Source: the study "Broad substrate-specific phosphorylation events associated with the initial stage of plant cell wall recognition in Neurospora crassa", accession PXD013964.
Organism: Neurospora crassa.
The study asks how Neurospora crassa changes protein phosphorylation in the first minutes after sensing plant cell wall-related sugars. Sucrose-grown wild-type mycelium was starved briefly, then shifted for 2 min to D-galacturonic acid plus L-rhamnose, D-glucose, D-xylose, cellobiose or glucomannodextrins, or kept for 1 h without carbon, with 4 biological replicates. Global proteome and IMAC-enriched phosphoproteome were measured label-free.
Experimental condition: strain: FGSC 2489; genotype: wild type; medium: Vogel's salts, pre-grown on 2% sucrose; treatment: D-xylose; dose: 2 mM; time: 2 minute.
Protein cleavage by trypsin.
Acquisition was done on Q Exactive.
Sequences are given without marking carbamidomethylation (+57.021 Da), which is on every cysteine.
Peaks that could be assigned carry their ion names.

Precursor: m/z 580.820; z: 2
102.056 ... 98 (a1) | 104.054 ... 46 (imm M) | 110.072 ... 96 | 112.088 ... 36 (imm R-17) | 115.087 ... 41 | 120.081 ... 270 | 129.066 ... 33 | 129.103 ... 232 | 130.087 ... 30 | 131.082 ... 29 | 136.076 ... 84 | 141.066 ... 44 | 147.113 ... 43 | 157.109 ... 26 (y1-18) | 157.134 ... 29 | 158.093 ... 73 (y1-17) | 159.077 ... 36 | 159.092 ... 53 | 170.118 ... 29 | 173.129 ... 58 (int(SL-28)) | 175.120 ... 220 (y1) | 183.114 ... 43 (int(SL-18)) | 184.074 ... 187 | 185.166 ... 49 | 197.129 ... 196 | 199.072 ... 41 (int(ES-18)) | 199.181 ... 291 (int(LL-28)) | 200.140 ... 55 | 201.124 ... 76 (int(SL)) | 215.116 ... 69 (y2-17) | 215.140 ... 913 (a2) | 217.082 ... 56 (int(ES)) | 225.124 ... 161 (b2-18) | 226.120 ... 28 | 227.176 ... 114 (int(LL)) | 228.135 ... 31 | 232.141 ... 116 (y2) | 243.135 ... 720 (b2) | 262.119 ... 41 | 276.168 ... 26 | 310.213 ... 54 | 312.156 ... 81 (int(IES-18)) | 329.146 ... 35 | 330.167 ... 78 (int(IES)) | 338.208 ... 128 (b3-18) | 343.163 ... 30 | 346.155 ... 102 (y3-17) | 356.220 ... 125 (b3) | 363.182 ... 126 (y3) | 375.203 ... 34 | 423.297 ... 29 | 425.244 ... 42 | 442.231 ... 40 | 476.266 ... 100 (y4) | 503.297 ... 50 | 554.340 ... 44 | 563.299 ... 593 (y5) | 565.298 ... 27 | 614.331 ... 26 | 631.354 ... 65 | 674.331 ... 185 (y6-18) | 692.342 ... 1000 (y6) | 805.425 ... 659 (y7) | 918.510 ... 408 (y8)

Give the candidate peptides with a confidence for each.
ELLIESLMGR
Estimated probability: 0.99
Alternatives: nothing close

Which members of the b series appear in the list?
b2 and b3.

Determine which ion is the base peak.
Ion: y6. m/z: 692.342. Corresponds to the last 6 residues (ESLMGR), charge 1+.

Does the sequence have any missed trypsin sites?
None were missed.